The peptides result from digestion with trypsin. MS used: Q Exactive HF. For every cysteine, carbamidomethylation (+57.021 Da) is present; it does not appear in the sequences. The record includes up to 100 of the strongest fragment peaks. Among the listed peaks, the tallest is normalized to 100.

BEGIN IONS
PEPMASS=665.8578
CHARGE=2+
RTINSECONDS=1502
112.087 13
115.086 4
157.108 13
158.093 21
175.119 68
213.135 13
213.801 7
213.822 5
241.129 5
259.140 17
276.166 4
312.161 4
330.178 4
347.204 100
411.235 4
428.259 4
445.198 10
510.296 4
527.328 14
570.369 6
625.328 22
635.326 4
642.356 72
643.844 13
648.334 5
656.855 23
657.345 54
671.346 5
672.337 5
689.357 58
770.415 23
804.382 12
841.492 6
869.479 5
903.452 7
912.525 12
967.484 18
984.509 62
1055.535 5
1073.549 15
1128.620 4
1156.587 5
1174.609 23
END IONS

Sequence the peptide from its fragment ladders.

The precursor ion (m/z 665.8578, charge 2+) has a neutral mass of 1329.701 Da.

Start at 19.018 (water plus a proton) and follow the y series from the C-terminus:
y1 175.119: +156.101 = R
y2 276.166: +101.047 = T
y3 347.204: +71.038 = A
y 689.357: +342.153 = a gap that this step does not resolve
y 804.382: +115.025 = D
y 903.452: +99.070 = V
y 1073.549: +170.097 = perhaps A + V, or G + L/I (order unknown)
y 1174.609: +101.060 = T
Remaining mass between the last y ion and MH+: 156.10 = R

b ladder as read from the N-terminus, with a proton (1.007) as the base:
b 428.259: +427.252 = a gap that this step does not resolve
b 527.328: +99.069 = V
b 642.356: +115.028 = D
b 770.415: +128.059 = Q
b 869.479: +99.064 = V
b 984.509: +115.030 = D
b 1055.535: +71.026 = A
b 1156.587: +101.052 = T
How far from the last b ion to MH+ minus water? 156.11 = R

Partial sequence: RT[170.097]VDQVDATR.

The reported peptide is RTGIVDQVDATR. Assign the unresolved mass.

- GI: calculated 170.106, observed 170.097
Peptide mass: 1329.700 Da (calculated).

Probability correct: 99%
Assignments:
112.087: imm R-NH3
157.108: y1-H2O
158.093: y1-NH3
175.119: y1
241.129: b2-NH3
259.140: y2-NH3
276.166: y2
330.178: y3-NH3
347.204: y3
411.235: b4-NH3
428.259: b4
445.198: y4-NH3
510.296: b5-NH3
527.328: b5
625.328: b6-NH3
642.356: b6
656.855: precursor-H2O^2+
657.345: precursor-NH3^2+
671.346: y6-H2O
672.337: y6-NH3
689.357: y6
770.415: b7
804.382: y7
841.492: a8
869.479: b8
903.452: y8
967.484: b9-NH3
984.509: b9
1055.535: b10
1073.549: y10
1156.587: b11
1174.609: y11